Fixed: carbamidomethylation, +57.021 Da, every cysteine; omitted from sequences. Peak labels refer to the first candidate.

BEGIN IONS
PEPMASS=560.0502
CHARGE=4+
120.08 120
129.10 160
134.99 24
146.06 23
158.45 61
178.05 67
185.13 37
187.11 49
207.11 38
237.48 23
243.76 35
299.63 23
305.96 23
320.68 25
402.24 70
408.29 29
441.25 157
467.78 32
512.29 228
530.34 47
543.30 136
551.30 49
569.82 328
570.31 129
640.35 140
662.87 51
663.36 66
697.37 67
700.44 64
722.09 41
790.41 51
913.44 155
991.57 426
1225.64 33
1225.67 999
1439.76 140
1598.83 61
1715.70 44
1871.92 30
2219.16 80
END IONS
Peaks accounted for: {"immonium F": 120.08, "internal LA": 185.13, "internal VS": 187.11, "b(6)(2+)": 320.68, "y(4)": 402.24, "b(4)": 441.25, "y(9)(2+)": 467.78, "b(5)": 512.29, "y(5)": 530.34, "y(11)(2+)": 569.82, "b(6)": 640.35, "y(13)(2+)": 662.87, "b(7)": 697.37, "y(7)": 700.44, "y(16)-18(2+)": 790.41, "b(9)": 913.44, "y(10)": 991.57, "y(12)": 1225.67, "y(14)": 1439.76}
Ranking:
1. NRGLAQGTDVSFGSFGLKAVGR (very high)
PTMs: none; Precursor mass error: +0.2 ppm; Intensity explained: 73%; Backbone bonds with an ion: 13 of 21; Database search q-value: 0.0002; Precursor neutral mass: 2236.172 Da; Residues whose order the peaks leave open: N1-L4, S14-F15, G16-L17, A19-R22

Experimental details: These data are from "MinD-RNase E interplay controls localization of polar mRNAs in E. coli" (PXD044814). Organism(s): Escherichia coli. Sample details: strain: chi1488 (minicell-producing); material: minicells (cell poles); extract: anti-GFP pull-down of MS2-GFP-bound RNA, on-bead tryptic digest. Digestion of the proteins employed trypsin. Which instrument? Q Exactive Plus. Charge deconvolution was applied to those fragments whose charge was readable.